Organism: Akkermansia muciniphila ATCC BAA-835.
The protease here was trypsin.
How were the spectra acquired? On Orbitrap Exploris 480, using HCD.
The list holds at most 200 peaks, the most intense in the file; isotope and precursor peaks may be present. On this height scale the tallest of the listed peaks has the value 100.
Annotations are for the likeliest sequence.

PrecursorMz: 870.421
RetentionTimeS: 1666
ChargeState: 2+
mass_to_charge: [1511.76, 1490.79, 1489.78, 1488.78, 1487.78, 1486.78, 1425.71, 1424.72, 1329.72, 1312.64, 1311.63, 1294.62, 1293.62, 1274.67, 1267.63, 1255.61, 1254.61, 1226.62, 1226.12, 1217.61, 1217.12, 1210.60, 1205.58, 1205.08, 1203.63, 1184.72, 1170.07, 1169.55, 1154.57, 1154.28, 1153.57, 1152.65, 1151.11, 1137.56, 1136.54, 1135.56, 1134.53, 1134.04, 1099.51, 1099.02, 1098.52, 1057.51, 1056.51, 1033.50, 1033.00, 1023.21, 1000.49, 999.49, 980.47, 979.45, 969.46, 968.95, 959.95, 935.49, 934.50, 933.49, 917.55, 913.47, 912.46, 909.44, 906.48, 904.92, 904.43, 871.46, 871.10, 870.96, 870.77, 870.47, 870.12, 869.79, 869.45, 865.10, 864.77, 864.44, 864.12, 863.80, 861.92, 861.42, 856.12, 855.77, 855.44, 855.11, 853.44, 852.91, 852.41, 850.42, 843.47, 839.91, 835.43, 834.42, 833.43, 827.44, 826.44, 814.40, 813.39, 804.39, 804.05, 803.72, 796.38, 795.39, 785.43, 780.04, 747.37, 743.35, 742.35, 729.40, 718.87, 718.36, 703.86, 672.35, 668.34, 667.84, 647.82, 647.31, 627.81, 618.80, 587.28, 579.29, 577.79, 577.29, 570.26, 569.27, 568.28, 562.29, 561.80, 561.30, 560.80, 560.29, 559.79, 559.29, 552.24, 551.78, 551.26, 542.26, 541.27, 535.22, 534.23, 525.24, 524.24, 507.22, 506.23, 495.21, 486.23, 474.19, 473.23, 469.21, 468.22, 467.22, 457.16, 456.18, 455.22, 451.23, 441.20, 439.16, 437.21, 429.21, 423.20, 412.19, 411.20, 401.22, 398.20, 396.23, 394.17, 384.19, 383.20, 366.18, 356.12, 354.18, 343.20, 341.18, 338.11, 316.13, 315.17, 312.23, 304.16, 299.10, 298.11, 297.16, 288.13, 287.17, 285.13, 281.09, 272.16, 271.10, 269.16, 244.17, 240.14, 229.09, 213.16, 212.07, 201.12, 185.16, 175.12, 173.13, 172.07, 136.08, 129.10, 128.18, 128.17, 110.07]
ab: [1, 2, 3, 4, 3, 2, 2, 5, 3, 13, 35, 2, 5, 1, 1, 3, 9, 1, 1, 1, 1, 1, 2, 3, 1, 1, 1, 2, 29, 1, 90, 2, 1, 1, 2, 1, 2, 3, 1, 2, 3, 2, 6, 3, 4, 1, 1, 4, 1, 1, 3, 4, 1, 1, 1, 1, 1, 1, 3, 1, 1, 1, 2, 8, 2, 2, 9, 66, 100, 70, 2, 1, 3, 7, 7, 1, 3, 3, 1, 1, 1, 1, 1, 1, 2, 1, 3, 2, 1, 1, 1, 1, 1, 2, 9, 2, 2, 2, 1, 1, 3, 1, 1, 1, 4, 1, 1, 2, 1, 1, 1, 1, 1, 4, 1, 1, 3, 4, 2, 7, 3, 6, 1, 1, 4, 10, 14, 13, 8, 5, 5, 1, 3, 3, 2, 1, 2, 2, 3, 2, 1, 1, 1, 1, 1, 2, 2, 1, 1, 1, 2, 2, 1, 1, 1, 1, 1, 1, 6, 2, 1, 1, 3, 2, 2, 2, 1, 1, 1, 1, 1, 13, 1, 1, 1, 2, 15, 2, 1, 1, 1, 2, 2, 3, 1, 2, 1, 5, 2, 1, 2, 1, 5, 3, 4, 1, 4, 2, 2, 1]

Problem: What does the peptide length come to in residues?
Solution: 17 residues.

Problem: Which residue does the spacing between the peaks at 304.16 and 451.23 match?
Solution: The gap comes to 147.07. The residue that fits is phenylalanine (F), residue mass 147.07.

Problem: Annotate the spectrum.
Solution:
imm(Y)	136.08
b2+	172.07
SI-CO internal	173.13
y1+	175.12
SI internal	201.12
b3-NH3+	212.07
b3+	229.09
IGT internal	272.16
a4+	288.13
b4-H2O+	298.11
y2+	304.16
GGSI internal	315.17
b4+	316.13
PGSV internal	341.18
a5+	401.22
b5-H2O+	411.20
b5+	429.21
y3+	451.23
b6-H2O+	468.22
b6-NH3+	469.21
b6+	486.23
y10-H2O++	568.28
b7-H2O+	569.27
b7-NH3+	570.26
y10++	577.29
y10++ M+1	577.79
y4+	579.29
b7+	587.28
y11-H2O++	618.80
y11++	627.81
y12-H2O++	647.31
y12-H2O++ M+1	647.82
y13-H2O++	703.86
y5+	742.35
y5+ M+1	743.35
y14-H2O++	747.37
y16-H2O++	804.39
y6+	813.39
y6+ M+1	814.40
precursor-H2O++	861.42
precursor-H2O++ M+1	861.92
b11-H2O+	909.44
y7+	912.46
y7+ M+1	913.47
b12-H2O+	980.47
y8+	999.49
y8+ M+1	1000.49
y9+	1056.51
y9+ M+1	1057.51
y10-H2O+	1135.56
y10-NH3+	1136.54
y10+	1153.57
y10+ M+1	1154.57
y11+	1254.61
y11+ M+1	1255.61
y12-H2O+	1293.62
y12-H2O+ M+1	1294.62
y12+	1311.63
y12+ M+1	1312.64
y13+	1424.72
y13+ M+1	1425.71
y14+	1511.76

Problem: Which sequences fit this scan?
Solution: NGGSIGTPGSVAYQFER
ID confidence: 0.99

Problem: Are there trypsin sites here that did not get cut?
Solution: No, none.

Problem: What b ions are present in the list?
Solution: b2, b3, b4, b5, b6 and b7.

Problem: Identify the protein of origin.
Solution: Probable transcriptional regulatory protein Amuc_0709 (Amuc_0709, B2UQ11), residues 120 to 136.